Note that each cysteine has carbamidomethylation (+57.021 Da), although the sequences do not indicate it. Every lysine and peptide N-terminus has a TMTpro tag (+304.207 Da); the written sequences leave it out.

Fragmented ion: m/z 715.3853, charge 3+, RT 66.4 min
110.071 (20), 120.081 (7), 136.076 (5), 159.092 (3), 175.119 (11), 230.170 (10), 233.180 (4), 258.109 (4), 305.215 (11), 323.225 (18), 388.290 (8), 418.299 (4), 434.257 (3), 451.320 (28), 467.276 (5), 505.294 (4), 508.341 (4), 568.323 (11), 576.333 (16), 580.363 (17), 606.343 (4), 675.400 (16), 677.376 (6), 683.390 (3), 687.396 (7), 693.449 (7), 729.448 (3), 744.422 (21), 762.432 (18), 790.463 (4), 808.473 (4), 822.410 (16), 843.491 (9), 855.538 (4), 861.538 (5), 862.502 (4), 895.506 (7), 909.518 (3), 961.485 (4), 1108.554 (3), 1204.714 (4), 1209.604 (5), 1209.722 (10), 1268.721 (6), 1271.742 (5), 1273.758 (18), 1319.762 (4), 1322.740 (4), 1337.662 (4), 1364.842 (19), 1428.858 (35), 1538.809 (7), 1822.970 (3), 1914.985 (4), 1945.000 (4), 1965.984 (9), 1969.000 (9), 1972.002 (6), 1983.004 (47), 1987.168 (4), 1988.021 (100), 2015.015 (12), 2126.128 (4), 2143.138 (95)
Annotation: y1 +R 175.119, y8 822.410, y14 1538.809, b3 +ATE 606.343, b4 +A 677.376, b5 +L 790.463, b9 1322.740, b15 1822.970, y9-NH3 961.485, y10-NH3 1108.554, y11-NH3 1209.604, y12-NH3 1337.662, immonium F 120.081, intact tag 305.215
Rank 1: ATEALQTFRPAASSSFR
Est. probability: 0.90
Modifications: only the fixed ones
Molecular formula: C88[13C]7H151N25[15N]2O29
Intensity explained: 12%
Bonds covered: 6 of 16
Source protein: Tripartite motif-containing protein 46 (Trim46, A0A0G2JXN2)
Residues: 392-408
Measured neutral mass: 2143.134 Da
Residues the ladder does not order: A1-E3, Q6-R9, P10-S15

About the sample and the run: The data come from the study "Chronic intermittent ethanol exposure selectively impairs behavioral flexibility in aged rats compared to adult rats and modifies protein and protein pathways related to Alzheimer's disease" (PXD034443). The sample comes from Rattus norvegicus. Conditions of this sample: material: hippocampus; time: young adult (8 weeks old at start); tmt mix: ethanol gavage and water gavage rats; fraction: 9. The digestion used trypsin. What were the spectra measured on? Q Exactive HF.